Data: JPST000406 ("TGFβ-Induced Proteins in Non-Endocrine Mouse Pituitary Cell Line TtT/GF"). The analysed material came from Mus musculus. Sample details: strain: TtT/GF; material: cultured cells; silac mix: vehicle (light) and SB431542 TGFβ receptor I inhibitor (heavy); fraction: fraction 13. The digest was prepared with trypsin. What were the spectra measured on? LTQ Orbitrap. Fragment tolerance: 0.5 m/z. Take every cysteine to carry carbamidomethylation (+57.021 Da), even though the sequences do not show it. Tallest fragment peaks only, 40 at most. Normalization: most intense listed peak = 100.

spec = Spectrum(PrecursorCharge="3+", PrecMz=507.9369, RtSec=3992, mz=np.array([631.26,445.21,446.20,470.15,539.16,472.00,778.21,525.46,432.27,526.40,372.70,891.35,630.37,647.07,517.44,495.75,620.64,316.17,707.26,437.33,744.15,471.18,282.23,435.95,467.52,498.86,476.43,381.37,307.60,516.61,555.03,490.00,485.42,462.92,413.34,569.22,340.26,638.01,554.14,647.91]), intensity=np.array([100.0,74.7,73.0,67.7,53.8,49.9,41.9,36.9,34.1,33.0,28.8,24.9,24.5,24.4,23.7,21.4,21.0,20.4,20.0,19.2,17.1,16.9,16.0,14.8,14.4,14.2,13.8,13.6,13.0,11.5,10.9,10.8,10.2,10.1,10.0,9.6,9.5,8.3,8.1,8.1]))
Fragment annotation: 282.23: y2+ +TR(+6.02); 445.21: y3+ +Y; 631.26: y4+ +W; 316.17: y4++; 372.70: y5++ +L; 432.27: y11+++; 470.15: y12+++ +L; 707.26: b7+; 778.21: b8+ +A; 891.35: b9+ +L; 539.16: b10++ +W; 620.64: b11++ +Y; 437.33: b9-H2O++
Sequences that fit:
- NLHGDGIALWYTR(+6.02) [firm]
Modifications: a heavy SILAC label on R13; Formula: C63[13C]6H102N20O19; Monoisotopic mass: 1520.7831 Da; Bond coverage: 7 of 12; Precursor neutral mass: 1520.789 Da; Residues the ladder does not order: H3-I7, T12-R13